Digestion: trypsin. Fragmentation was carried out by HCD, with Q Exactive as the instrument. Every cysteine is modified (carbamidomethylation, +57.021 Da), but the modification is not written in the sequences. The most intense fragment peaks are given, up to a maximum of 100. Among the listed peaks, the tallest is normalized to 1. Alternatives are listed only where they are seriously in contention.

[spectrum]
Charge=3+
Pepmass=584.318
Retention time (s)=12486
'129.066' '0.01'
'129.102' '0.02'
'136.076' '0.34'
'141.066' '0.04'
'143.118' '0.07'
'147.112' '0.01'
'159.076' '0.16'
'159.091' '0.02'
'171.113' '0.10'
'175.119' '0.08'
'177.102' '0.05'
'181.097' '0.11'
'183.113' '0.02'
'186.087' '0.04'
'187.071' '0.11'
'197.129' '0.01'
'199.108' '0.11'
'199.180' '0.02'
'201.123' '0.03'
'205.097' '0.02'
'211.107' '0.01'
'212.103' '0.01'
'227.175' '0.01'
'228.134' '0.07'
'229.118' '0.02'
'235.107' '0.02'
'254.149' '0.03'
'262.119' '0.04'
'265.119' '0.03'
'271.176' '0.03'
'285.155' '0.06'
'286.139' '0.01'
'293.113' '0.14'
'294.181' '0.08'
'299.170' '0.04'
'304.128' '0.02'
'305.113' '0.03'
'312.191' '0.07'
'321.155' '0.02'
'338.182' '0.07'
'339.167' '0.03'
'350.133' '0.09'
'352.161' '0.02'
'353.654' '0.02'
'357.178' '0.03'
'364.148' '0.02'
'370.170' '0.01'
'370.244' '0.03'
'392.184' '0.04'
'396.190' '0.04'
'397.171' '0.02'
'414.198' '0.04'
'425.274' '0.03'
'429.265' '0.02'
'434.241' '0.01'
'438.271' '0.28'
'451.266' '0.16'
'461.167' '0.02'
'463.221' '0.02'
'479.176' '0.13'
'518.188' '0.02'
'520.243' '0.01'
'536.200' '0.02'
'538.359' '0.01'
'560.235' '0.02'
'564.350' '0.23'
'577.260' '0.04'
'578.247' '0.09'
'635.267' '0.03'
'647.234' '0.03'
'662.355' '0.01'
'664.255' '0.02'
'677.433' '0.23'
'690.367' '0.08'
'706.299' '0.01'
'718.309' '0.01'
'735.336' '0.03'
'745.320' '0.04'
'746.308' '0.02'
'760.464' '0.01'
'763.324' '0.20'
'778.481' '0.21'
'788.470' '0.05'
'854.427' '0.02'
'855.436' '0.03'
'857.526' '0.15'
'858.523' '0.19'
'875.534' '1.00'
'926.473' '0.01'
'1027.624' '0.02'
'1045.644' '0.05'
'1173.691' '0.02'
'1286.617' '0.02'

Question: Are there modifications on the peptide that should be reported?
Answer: Modifications to report: none.

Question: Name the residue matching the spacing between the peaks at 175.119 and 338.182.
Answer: gap=163.063; residue=tyrosine (Y); residue mass=163.063

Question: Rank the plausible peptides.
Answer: DAYEVQGIPTLILYR
ID confidence: near certain

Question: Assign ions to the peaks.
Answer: 136.076 = imm. Y, 143.118 = internal GI-CO, 159.076 = a2+, 171.113 = internal GI, 175.119 = y1+, 181.097 = internal PT-H2O, 186.087 = internal QG, 187.071 = b2+, 199.108 = internal PT, 199.180 = internal LI-CO, 201.123 = internal EV-CO, 211.107 = internal EV-H2O, 227.175 = internal LI, 228.134 = internal VQ, 229.118 = internal EV, 235.107 = internal AY, 265.119 = internal YE-CO, 285.155 = internal VQG, 293.113 = internal YE, 294.181 = internal IPT-H2O, 299.170 = internal QGI, 312.191 = internal IPT, 321.155 = y2-NH3+, 338.182 = y2+, 339.167 = internal EVQ-H2O, 350.133 = b3+, 357.178 = internal EVQ, 364.148 = internal AYE, 392.184 = internal YEV, 414.198 = internal EVQG, 425.274 = internal IPTL, 429.265 = y7-H2O++, 434.241 = y3-NH3+, 438.271 = y7++, 451.266 = y3+, 461.167 = b4-H2O+, 463.221 = internal AYEV, 479.176 = b4+, 520.243 = internal YEVQ, 538.359 = internal PTLIL, 560.235 = b5-H2O+, 564.350 = y4+, 578.247 = b5+, 677.433 = y5+, 706.299 = b6+, 745.320 = b7-H2O+, 760.464 = y6-H2O+, 763.324 = b7+, 778.481 = y6+, 857.526 = y7-H2O+, 875.534 = y7+, 1027.624 = y9-H2O+, 1045.644 = y9+, 1173.691 = y10+

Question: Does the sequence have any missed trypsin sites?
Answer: The peptide contains none.